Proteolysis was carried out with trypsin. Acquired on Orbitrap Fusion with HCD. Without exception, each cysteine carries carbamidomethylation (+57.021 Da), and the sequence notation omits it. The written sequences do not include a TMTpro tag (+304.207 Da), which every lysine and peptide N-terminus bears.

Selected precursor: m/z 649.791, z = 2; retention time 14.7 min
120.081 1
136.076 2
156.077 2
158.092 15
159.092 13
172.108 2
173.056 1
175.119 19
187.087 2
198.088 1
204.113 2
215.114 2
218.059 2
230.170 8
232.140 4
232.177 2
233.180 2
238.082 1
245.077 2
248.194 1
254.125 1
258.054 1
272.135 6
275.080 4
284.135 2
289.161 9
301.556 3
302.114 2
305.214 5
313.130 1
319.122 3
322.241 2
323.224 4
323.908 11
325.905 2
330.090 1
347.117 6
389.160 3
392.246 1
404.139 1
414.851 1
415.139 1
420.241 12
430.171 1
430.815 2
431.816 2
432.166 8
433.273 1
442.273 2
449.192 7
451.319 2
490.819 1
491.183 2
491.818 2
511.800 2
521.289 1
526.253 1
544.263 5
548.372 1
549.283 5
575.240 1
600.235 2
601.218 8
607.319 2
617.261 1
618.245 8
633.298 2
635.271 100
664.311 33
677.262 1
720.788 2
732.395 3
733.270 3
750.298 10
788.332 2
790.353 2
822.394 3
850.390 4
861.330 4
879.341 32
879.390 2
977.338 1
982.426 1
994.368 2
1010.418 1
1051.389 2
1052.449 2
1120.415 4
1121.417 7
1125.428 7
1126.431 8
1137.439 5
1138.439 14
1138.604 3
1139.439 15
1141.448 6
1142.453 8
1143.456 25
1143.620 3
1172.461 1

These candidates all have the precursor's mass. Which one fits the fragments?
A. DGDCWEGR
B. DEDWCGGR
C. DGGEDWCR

(B)
b and y ions with a match: 4 for A, 12 for B and 3 for C.

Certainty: high
Ions assigned:
158.092	y1-NH3
159.092	Imm-W
175.119	y1
215.114	y2-NH3
218.059	int CG
232.140	y2
245.077	int ED
272.135	y3-NH3
275.080	int CGG
289.161	y3
302.114	int DW
305.214	cleaved tag
319.122	int WC-CO
347.117	int WC
392.246	a1
404.139	int WCG
420.241	b1
432.166	y4-NH3
449.192	y4
521.289	a2
549.283	b2
618.245	y5-NH3
635.271	y5
664.311	b3
733.270	y6-NH3
750.298	y6
822.394	a4
850.390	b4
861.330	y7-H2O
879.341	y7
982.426	a5
1010.418	b5